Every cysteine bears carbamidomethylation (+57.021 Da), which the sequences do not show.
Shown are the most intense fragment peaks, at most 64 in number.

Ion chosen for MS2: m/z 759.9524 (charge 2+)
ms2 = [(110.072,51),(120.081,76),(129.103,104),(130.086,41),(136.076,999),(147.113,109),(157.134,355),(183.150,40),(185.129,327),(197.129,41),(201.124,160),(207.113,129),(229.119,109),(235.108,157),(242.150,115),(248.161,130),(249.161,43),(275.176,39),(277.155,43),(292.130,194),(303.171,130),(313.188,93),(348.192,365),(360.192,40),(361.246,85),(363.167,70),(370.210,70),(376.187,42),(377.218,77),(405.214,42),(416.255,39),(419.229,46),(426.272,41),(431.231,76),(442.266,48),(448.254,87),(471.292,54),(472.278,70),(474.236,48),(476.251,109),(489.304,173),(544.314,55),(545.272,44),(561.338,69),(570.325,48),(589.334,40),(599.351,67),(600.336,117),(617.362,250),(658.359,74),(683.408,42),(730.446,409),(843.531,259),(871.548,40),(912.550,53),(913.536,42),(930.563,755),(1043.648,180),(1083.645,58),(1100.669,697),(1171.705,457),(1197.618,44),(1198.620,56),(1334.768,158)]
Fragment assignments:
147.113 → y1
248.161 → y2
361.246 → y3
489.304 → y4
617.362 → y5
730.446 → y6
843.531 → y7
930.563 → y8
1043.648 → y9
1100.669 → y10
1171.705 → y11
1334.768 → y12
185.129 → b2
348.192 → b3
419.229 → b4
476.251 → b5
589.334 → b6
129.103 → y1-H2O
130.086 → y1-NH3
471.292 → y4-H2O
472.278 → y4-NH3
599.351 → y5-H2O
600.336 → y5-NH3
912.550 → y8-H2O
913.536 → y8-NH3
1083.645 → y10-NH3
658.359 → b7-H2O
157.134 → a2
448.254 → a5
561.338 → a6
201.124 → internal LS
207.113 → internal YA-CO
235.108 → internal YA
242.150 → internal LQ
249.161 → internal LY-CO
277.155 → internal LY
292.130 → internal YAG
370.210 → internal LQQ
405.214 → internal LYAG
442.266 → internal SLLQ
136.076 → Imm-Y
Match: ALYAGLSLLQQLTK, probability 0.99
PTMs: none; Formula: C70H119N17O20; Calculated monoisotopic mass: 1517.8817 Da; Source protein: Gasdermin-A (GSDMA, Q96QA5); Location: 430-443; Organism: Homo sapiens; Precursor neutral mass: 1517.890 Da; Residues whose order the peaks leave open: A1-L2

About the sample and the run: Material from Homo sapiens was analysed. Experimental condition: material: stimulated saliva; extract: LysC and trypsin digest; method: nano-LC C18 reversed phase, Q Exactive HF, top12 DDA HCD. Frag. method: HCD.